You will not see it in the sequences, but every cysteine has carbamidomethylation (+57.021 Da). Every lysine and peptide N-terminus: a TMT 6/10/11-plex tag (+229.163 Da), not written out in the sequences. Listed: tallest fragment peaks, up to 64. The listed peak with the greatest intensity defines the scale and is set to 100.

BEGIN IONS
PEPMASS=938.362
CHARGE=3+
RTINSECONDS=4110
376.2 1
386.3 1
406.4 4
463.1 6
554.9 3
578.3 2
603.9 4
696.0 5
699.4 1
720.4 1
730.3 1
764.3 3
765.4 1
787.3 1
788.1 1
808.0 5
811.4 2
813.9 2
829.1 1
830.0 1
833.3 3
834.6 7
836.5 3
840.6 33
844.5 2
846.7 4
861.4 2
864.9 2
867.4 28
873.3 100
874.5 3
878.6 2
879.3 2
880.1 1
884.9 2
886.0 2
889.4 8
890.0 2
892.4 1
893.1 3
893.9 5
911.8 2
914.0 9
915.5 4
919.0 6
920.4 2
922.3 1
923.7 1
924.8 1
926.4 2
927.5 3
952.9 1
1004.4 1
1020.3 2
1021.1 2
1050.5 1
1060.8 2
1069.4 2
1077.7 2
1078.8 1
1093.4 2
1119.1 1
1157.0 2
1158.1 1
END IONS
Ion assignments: y2+ +SK (463.1) | y3+ +D (578.3) | y5+ +GE (764.3) | b7++ (603.9) | y6-H3PO4+ (833.3) | b7-H3PO4++ (554.9) | b9-H3PO4++ (696.0) | b11-H3PO4++ (836.5) | b12-H3PO4++ (893.1) | b15-H3PO4++ (1069.4) | y5+ M+1 (765.4)
Peptide: RFYDLS[Phospho]DS[Phospho]DS[Phospho]NLS[Phospho]GEDSK
Assignment confidence: moderate, 80%
Could also be: RFY[Phospho]DLSDS[Phospho]DS[Phospho]NLS[Phospho]GEDSK - very low, 5%
Organism: Homo sapiens; Observed mass: 2812.064 Da

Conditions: Sample organism: Homo sapiens. Recorded for this sample: strain: HEK293T; material: cells; extract: phosphopeptide enrichment (Fe-NTA); fraction: 3. The proteins had been digested by trypsin. Precursors were fragmented using CID; instrument: Orbitrap Fusion Lumos. Fragments were measured at unit resolution, so match them within 0.5 m/z.